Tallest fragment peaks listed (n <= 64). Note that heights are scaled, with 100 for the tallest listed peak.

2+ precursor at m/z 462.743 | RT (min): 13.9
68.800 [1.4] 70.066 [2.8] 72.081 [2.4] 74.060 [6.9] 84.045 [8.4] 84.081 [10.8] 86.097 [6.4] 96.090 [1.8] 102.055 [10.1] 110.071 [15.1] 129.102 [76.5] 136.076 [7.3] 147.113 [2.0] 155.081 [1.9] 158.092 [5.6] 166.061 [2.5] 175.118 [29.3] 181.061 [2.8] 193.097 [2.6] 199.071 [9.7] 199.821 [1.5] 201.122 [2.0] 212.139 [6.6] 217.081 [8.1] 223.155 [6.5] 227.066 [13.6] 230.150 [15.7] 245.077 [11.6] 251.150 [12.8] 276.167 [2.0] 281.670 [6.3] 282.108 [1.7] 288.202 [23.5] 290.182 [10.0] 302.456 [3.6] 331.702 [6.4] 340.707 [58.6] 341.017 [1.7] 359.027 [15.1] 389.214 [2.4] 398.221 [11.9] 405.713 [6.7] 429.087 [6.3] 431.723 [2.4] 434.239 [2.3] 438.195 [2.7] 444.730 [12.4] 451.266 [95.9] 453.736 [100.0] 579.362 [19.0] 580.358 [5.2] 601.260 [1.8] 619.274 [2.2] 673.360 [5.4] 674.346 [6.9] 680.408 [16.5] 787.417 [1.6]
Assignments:
| m/z | ion |
|---|---|
| 175.118 | y1 +R |
| 288.202 | y2 +I |
| 451.266 | y3 +Y |
| 579.362 | y4 +K |
| 290.182 | y4^2 |
| 680.408 | y5 +T |
| 340.707 | y5^2 |
| 398.221 | y6^2 +D |
| 245.077 | b2 +ED |
| 158.092 | y1-NH3 |
| 434.239 | y3-NH3 |
| 281.670 | y4-NH3^2 |
| 331.702 | y5-H2O^2 |
| 389.214 | y6-H2O^2 |
| 227.066 | b2-H2O |
| 619.274 | b5-H2O |
| 102.055 | a1 |
| 217.081 | a2 |
| 453.736 | precursor-H2O^2 |
| 212.139 | int. TK-H2O |
| 230.150 | int. TK |
| 74.060 | imm. T |
| 84.045 | imm. E-H2O |
| 84.081 | imm. K-NH3 |
| 86.097 | imm. L/I |
| 136.076 | imm. Y |
Matches:
1) EDTKYIR 0.99
Chemical formula: C40H65N11O14
Theoretical neutral mass: 923.4712 Da
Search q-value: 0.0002
Protein match: Uncharacterized protein (A0A7M7IX93)
Residues: 152-158
Protein's organism: Nasonia vitripennis

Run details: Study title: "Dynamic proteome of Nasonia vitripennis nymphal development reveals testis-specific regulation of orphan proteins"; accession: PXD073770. This one is from Nasonia vitripennis. The peptides come from proteins digested with trypsin. Measured on Q Exactive HF.